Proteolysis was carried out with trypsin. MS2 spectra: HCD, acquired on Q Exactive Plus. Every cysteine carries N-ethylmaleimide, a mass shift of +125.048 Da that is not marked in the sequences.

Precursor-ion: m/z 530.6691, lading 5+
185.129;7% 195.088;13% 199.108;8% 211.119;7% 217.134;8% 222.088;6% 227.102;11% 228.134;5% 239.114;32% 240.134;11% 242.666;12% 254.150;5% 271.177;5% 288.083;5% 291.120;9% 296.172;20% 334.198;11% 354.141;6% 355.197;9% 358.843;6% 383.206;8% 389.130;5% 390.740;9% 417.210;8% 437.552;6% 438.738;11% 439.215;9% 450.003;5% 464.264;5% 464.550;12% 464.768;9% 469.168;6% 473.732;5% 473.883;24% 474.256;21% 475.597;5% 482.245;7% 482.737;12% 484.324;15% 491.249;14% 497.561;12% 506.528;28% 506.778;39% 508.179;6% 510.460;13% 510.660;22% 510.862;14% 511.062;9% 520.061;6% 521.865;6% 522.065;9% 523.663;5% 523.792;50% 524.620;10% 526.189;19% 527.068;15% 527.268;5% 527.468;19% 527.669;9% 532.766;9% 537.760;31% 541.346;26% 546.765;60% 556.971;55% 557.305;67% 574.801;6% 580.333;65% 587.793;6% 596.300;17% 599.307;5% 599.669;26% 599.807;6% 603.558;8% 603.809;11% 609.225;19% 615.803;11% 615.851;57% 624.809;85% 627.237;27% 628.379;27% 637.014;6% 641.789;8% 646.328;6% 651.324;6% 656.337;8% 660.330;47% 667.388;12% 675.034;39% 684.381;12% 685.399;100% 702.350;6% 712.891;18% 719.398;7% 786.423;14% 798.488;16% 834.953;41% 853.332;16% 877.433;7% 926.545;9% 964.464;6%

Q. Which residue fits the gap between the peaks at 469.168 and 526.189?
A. Taking the difference yields 57.021, in agreement with glycine (G), residue mass 57.021.

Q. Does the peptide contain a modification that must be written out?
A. The answer is no.

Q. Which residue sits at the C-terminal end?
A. Arginine (R).

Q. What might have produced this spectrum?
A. THDDGTPEKPFGHALVAGIDRYPR (99%)

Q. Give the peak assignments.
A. 211.119 = a2, 228.134 = VAG internal, 239.114 = b2, 288.083 = DDG internal, 296.172 = y4++, 354.141 = b3, 355.197 = PEK internal, 389.130 = DDGT internal, 438.738 = y7++, 469.168 = b4, 473.883 = b13+++, 474.256 = y8++, 475.597 = y13+++, 497.561 = b14+++, 508.179 = b5-H2O, 510.460 = y23^5, 510.660 = y23^5 iso1, 510.862 = y23^5 iso2, 511.062 = y23^5 iso3, 523.792 = y9++, 524.620 = y14+++, 526.189 = b5, 527.068 = p-H2O^5, 527.268 = p-NH3^5, 556.971 = y15+++, 557.305 = y15+++ iso1, 580.333 = y10++, 599.669 = y16+++, 609.225 = b6-H2O, 615.851 = y11++, 627.237 = b6, 641.789 = b12++, 656.337 = PEKPFG internal, 675.034 = y18+++, 684.381 = y12++, 712.891 = y13++, 786.423 = y14++, 834.953 = y15++, 853.332 = b8